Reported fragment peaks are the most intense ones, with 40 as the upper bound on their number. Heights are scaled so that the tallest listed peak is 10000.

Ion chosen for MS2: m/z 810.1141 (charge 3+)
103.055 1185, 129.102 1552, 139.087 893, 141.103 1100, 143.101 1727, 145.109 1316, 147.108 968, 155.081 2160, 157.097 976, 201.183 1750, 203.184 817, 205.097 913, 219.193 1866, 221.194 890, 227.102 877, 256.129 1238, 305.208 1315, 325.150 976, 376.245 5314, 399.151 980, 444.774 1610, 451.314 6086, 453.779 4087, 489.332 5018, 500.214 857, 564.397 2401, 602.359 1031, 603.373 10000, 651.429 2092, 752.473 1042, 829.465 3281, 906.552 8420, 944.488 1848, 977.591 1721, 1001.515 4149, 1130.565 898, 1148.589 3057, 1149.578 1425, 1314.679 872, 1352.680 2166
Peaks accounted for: GV-CO internal 129.102; PG internal 155.081; GV internal 157.097; GF internal 205.097; PE internal 227.102; PGT internal 256.129; b1 376.245; PEN(+0.98)G internal 399.151; y6-H2O++ 444.774; y1 451.314; y6++ 453.779; b2 489.332; y2 564.397; b3 603.373; y3 651.429; y4 752.473; b5 829.465; y6 906.552; b6 944.488; y7 977.591; b7 1001.515; b8-H2O 1130.565; b8 1148.589; b10 1352.680
Peptide matches:
#1 (+304.21)-AINPEN(+0.98)GFFGVAPGTSLK(+304.21) (secure)
Modifications: an iTRAQ 8-plex tag on the N-terminus, deamidation on N6 and an iTRAQ 8-plex tag on K18
Calculated monoisotopic mass: 2427.3259 Da
Mass error: -2.2 ppm
Explained intensity: 79%
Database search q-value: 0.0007
Species: Ctenopharyngodon idella
Measured neutral mass: 2427.320 Da
Order not fixed by the main ion series: P4-E5, F9-G10, P13-G14

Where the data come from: Sample: Ctenopharyngodon idella. Proteins were cut into peptides with trypsin. Instrument: Q Exactive.